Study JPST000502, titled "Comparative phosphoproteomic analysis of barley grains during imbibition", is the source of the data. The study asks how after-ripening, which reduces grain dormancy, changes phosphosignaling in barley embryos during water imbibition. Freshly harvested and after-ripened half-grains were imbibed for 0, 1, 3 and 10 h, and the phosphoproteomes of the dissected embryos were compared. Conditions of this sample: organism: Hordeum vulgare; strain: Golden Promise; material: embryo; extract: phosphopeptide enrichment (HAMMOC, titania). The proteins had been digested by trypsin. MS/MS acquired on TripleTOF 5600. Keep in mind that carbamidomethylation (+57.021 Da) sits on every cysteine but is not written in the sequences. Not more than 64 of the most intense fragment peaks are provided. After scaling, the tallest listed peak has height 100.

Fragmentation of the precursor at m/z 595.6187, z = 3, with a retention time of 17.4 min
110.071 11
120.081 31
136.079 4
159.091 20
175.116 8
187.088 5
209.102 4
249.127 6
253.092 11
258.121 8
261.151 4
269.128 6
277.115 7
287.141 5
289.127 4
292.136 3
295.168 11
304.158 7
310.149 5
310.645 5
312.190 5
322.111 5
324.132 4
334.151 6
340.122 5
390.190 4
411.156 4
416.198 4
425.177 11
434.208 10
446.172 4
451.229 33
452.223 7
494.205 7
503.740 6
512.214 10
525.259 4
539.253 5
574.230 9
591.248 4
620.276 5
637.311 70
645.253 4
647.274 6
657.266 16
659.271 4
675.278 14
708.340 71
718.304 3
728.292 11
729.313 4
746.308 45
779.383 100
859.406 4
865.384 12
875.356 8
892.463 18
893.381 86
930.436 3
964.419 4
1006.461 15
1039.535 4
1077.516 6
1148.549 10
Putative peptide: TAHDSYAFLAAWFER (near certain)
PTMs: none; Elemental formula: C84H113N21O23; Precursor error: +1.4 ppm; Intensity explained: 87%; Residues whose order the peaks leave open: T1-H3
Assignments: 175.116 -> y1, 304.158 -> y2, 451.229 -> y3, 637.311 -> y4, 708.340 -> y5, 779.383 -> y6, 390.190 -> y6(2+), 892.463 -> y7, 1039.535 -> y8, 310.149 -> b3, 425.177 -> b4, 512.214 -> b5, 675.278 -> b6, 746.308 -> b7, 893.381 -> b8, 1006.461 -> b9, 503.740 -> b9(2+), 1077.516 -> b10, 539.253 -> b10(2+), 1148.549 -> b11, 434.208 -> y3-NH3, 620.276 -> y4-NH3, 310.645 -> y4-NH3(2+), 292.136 -> b3-H2O, 494.205 -> b5-H2O, 657.266 -> b6-H2O, 728.292 -> b7-H2O, 875.356 -> b8-H2O, 647.274 -> a6, 865.384 -> a8, 209.102 -> AH internal, 253.092 -> HD internal, 258.121 -> AW internal, 277.115 -> FE internal, 322.111 -> HDS-H2O internal, 324.132 -> AHD internal, 340.122 -> HDS internal, 110.071 -> imm. H, 120.081 -> imm. F, 136.079 -> imm. Y, 159.091 -> imm. W